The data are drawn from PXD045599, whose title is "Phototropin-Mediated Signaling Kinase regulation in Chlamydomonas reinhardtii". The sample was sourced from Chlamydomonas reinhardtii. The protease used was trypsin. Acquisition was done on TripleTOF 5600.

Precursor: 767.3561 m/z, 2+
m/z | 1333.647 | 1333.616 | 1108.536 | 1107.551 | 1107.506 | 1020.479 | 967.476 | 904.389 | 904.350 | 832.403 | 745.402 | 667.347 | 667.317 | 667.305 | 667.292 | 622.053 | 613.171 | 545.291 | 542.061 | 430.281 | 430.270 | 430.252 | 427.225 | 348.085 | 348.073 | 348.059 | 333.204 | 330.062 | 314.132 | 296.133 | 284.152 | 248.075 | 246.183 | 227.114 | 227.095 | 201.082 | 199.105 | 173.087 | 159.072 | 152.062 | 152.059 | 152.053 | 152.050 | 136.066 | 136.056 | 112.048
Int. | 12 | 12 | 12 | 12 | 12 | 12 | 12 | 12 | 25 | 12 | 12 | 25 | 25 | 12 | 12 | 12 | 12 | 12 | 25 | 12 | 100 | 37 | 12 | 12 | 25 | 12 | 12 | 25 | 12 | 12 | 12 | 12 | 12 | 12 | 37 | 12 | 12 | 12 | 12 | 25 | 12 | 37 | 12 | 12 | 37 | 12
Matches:
  AEPESSTSAEDPSVK (99%)
Modified residues: none
Mass error: +8.8 ppm
Explained intensity: 24%
Bond coverage: 7 of 14
Protein: Cyanobacterial aminoacyl-tRNA synthetase CAAD domain-containing protein (CHLRE_10g433950v5, A8IAW5)
Species: Chlamydomonas reinhardtii
Stretches of unproven order: A1-E2, P3-E4, S6-T7, S8-E10, P12-S13, V14-K15
Marked peaks: 246.183 = y2+, 314.132 = internal-PES, 430.270 = y4+, 545.291 = y5+, 667.305 = y13++, 832.403 = y8+, 1020.479 = y10+, 1107.506 = y11+, 1333.616 = y13+